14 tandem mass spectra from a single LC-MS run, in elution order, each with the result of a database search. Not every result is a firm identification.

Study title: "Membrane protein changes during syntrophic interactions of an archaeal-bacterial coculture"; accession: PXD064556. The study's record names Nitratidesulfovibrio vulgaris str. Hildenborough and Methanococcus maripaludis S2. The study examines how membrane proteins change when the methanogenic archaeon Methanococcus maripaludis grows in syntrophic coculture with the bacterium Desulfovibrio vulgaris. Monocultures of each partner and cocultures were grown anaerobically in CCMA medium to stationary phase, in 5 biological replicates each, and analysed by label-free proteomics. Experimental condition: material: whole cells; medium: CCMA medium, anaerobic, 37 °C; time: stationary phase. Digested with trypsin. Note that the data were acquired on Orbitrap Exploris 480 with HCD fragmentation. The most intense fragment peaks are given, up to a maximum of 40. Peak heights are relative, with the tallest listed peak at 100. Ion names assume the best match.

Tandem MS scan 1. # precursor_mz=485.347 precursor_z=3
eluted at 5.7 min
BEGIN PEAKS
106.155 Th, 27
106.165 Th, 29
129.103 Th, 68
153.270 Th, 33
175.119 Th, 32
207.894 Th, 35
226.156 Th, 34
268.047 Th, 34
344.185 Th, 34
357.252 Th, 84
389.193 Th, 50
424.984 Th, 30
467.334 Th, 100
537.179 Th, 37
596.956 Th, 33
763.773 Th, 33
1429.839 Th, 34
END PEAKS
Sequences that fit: not identified

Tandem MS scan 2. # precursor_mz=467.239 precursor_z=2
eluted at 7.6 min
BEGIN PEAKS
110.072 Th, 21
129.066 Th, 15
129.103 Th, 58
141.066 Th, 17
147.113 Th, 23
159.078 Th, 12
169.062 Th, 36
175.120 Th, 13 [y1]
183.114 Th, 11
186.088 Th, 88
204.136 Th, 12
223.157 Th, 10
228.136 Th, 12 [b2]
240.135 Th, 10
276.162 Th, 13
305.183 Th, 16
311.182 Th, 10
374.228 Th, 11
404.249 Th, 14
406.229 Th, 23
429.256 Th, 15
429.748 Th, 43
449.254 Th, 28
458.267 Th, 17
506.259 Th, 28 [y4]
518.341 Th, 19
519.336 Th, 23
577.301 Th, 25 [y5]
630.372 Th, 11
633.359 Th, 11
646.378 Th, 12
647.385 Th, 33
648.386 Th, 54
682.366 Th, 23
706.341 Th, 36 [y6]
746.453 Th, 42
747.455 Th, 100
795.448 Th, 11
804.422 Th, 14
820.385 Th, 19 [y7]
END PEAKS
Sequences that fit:
1. LNEATETR (0.90)
Species: Nitratidesulfovibrio vulgaris

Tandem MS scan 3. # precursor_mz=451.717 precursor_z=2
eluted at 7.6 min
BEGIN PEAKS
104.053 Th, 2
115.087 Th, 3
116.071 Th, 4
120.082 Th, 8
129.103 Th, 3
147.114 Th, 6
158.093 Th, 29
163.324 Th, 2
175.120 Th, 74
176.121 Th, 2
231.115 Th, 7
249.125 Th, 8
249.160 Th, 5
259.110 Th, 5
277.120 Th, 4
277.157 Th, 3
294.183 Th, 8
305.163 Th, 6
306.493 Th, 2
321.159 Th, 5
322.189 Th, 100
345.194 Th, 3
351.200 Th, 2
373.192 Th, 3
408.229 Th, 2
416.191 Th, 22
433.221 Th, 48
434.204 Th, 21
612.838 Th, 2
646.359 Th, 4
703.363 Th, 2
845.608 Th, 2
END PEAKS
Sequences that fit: no reliable match

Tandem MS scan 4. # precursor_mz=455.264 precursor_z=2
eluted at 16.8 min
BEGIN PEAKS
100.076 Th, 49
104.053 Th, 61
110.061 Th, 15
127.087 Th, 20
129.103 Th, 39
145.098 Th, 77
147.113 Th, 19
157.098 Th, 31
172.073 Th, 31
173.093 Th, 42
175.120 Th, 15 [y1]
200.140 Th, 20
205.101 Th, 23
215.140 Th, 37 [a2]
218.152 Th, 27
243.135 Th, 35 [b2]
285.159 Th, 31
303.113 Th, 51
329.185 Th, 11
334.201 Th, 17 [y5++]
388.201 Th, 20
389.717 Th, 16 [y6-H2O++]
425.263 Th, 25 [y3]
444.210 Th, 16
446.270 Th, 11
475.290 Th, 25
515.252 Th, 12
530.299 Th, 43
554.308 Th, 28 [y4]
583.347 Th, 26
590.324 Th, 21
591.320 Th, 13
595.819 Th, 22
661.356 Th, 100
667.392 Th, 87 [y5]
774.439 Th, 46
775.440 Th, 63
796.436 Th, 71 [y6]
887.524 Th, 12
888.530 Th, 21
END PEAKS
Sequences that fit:
1. IELEHLR (0.90)
Species: Nitratidesulfovibrio vulgaris
Apparently also in the isolation window: ATMGNLIADKEAK, charge 3, m/z 454.58; its peaks: y1 147.113, b2 173.093, y2 218.152, y4 475.290, y6 661.356, y7 774.439, y8 887.524

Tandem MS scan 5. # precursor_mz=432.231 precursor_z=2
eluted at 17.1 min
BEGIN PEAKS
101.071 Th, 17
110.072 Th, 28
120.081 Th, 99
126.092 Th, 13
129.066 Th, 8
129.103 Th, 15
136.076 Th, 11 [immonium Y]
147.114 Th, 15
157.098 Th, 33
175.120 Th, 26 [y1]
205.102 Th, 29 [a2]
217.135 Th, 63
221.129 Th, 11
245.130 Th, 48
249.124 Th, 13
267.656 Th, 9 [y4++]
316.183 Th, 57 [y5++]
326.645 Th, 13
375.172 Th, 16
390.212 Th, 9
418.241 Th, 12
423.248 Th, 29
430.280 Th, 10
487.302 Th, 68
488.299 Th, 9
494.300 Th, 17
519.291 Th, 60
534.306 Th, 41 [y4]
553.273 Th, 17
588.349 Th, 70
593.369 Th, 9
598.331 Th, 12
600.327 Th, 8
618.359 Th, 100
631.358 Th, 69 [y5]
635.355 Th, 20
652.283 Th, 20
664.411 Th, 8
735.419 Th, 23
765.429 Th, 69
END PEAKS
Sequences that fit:
1. TMPPYVR (0.50)

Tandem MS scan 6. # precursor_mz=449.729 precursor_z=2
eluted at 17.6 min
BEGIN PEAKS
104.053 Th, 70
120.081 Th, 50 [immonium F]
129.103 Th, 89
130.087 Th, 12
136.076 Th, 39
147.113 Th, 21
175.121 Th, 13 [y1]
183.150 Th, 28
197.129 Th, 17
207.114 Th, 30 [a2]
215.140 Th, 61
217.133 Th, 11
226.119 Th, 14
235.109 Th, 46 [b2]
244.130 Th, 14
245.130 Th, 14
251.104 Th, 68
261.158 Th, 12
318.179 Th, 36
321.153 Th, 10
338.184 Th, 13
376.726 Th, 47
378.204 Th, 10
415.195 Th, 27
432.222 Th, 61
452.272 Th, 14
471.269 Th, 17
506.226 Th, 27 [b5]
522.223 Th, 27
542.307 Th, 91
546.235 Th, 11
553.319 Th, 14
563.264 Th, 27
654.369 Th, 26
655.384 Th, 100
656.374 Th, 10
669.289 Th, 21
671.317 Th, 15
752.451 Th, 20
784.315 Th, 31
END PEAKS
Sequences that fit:
1. SFGVDAFR (0.25)
Apparently also in the isolation window: DYKDFDMNGNK, charge 3, m/z 449.53; its peaks: y1 147.113, y2 261.158, y3 318.179, y4 432.222, b4 522.223, y5 563.264, b5 669.289, b6 784.315

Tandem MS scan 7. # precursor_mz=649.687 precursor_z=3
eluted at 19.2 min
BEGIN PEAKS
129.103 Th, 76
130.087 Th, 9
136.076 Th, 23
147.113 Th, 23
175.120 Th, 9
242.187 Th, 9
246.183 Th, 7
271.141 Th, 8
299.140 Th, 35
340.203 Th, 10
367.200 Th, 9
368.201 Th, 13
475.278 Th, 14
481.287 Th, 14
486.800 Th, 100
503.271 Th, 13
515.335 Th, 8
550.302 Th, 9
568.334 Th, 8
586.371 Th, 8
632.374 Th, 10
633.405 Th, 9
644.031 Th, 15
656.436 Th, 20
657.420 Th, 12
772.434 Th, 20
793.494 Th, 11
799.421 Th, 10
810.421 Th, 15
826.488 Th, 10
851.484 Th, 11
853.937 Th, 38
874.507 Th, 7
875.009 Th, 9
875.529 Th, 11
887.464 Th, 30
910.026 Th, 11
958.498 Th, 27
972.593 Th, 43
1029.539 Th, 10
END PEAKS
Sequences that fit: not identified
A peptide near this m/z would explain some peaks: VGNAADDAAGLAVR, charge 2, m/z 650.34; its peaks: y1 175.120, b3 271.141, y6 586.371, y8 772.434, y9 887.464, y10 958.498, y11 1029.539

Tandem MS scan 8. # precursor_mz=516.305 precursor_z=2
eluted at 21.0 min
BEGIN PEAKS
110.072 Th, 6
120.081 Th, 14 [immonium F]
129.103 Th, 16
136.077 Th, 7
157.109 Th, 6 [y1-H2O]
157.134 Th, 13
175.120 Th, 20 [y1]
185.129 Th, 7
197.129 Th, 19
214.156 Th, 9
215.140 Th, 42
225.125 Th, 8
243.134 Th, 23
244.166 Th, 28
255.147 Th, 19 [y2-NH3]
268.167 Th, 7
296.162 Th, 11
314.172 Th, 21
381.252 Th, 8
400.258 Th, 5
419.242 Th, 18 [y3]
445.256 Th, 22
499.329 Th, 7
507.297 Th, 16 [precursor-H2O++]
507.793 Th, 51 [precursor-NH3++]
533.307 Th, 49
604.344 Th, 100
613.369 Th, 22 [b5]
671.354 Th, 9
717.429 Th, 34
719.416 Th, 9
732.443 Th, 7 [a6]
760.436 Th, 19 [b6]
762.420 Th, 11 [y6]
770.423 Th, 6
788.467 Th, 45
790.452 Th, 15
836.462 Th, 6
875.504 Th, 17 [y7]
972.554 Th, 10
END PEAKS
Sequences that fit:
1. RLLTEFPR (0.90)
Species: Nitratidesulfovibrio vulgaris
Apparently also in the isolation window: ELAIAGTTVR, charge 2, m/z 515.80; its peaks: b2 243.134, b3 314.172, y5 533.307, y6 604.344, y7 717.429, y8 788.467

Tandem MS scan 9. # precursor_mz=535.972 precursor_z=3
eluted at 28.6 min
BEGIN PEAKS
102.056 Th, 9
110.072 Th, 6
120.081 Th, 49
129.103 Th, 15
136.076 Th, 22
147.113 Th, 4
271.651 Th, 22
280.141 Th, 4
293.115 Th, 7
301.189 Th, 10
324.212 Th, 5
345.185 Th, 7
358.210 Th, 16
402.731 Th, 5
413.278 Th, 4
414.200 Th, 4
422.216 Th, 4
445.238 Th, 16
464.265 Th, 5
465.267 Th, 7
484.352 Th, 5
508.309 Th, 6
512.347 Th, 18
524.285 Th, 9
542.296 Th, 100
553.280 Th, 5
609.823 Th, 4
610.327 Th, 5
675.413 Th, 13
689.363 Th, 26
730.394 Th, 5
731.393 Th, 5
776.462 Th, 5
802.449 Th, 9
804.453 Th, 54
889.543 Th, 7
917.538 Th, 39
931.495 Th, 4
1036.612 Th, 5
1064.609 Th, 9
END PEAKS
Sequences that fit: no confident match

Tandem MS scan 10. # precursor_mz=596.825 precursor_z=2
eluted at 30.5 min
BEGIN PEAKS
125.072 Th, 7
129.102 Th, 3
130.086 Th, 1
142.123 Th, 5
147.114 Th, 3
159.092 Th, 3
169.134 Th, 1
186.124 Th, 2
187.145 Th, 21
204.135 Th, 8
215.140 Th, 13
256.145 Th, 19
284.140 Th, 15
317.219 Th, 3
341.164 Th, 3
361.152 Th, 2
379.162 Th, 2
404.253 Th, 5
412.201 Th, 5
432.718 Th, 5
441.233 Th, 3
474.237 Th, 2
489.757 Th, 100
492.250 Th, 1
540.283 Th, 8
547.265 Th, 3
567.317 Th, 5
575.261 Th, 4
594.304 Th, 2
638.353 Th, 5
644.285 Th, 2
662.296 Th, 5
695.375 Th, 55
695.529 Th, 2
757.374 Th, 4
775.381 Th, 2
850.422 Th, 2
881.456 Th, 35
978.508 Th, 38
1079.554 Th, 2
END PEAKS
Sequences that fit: no peptide assigned

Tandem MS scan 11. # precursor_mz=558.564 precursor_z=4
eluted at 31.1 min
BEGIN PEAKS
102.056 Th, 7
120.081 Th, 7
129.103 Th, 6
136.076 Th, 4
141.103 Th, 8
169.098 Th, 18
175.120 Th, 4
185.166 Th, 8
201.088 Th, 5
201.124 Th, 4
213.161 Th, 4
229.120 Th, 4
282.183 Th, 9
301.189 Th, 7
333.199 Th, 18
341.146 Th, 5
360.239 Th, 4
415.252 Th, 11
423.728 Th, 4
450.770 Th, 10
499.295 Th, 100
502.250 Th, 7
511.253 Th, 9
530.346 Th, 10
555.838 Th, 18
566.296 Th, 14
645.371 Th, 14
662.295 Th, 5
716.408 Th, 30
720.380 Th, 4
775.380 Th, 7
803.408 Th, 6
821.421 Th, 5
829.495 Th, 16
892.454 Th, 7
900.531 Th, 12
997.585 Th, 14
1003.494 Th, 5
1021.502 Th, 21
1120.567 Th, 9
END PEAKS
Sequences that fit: unassigned

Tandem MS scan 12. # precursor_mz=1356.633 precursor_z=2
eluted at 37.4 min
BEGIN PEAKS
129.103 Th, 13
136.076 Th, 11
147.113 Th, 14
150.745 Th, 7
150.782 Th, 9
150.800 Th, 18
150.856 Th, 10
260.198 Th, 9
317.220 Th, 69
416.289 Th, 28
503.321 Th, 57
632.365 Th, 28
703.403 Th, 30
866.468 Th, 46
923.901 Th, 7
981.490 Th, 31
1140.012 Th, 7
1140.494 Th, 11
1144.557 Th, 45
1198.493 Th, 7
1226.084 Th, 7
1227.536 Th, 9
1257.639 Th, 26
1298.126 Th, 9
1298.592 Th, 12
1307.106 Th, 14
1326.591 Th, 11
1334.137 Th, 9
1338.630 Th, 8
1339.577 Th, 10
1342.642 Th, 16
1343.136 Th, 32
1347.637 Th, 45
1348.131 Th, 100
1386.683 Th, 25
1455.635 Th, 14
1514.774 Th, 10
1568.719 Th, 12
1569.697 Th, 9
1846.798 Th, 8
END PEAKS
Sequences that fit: unidentified

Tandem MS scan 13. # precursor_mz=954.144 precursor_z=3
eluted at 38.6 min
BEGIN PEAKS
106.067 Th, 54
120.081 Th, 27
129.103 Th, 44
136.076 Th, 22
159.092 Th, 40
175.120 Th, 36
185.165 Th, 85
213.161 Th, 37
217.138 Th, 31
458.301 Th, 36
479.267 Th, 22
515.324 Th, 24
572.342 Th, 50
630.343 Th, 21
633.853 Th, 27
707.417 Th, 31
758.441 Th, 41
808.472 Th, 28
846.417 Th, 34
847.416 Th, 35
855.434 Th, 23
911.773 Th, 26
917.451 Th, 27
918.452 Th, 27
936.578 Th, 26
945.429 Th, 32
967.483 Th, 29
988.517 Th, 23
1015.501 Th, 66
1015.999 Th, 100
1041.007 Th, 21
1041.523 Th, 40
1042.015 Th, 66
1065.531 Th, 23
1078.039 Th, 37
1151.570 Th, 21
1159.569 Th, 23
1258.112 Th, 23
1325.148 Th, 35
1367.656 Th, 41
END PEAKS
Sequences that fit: unidentified

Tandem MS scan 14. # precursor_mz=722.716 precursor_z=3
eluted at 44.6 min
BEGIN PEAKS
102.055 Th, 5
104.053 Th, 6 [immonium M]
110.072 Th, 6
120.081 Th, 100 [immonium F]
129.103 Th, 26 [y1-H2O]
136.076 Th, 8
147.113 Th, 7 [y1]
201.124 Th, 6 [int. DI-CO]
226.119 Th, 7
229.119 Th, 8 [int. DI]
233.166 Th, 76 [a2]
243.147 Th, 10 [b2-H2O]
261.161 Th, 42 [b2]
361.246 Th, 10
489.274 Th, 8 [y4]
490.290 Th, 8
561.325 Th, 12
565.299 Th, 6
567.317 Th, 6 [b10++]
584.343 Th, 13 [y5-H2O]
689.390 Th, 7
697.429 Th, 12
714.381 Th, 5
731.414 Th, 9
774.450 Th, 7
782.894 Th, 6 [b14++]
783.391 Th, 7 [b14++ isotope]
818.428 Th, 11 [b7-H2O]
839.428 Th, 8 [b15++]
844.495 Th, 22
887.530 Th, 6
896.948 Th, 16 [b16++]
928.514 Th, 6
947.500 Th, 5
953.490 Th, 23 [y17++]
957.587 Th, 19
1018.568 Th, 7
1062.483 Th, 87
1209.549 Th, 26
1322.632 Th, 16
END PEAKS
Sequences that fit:
1. FINAKFDILAADMNIDK(+42.01)GK (0.40)